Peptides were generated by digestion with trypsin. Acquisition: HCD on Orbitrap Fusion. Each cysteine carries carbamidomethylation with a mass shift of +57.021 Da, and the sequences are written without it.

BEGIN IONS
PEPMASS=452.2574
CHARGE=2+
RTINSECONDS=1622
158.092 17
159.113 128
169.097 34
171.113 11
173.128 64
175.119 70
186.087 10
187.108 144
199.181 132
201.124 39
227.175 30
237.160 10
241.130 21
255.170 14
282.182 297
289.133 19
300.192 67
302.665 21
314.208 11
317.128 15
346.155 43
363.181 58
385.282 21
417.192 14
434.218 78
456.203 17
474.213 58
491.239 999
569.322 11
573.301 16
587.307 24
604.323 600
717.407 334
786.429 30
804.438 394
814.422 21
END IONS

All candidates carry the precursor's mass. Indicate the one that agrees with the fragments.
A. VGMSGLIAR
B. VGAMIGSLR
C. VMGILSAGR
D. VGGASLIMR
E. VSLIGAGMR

Candidate E.

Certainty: 99%
Marked peaks: y1-NH3 = 158.092, a2 = 159.113, b2-H2O = 169.097, IG internal = 171.113, SL-CO internal = 173.128, y1 = 175.119, GAG internal = 186.087, b2 = 187.108, LI-CO internal = 199.181, SL internal = 201.124, LI internal = 227.175, b3-H2O = 282.182, y2-NH3 = 289.133, b3 = 300.192, y6 2+ = 302.665, SLI internal = 314.208, GAGM internal = 317.128, y3-NH3 = 346.155, y3 = 363.181, y4-NH3 = 417.192, y4 = 434.218, y5-NH3 = 474.213, y5 = 491.239, y6 = 604.323, y7 = 717.407, y8-H2O = 786.429, y8 = 804.438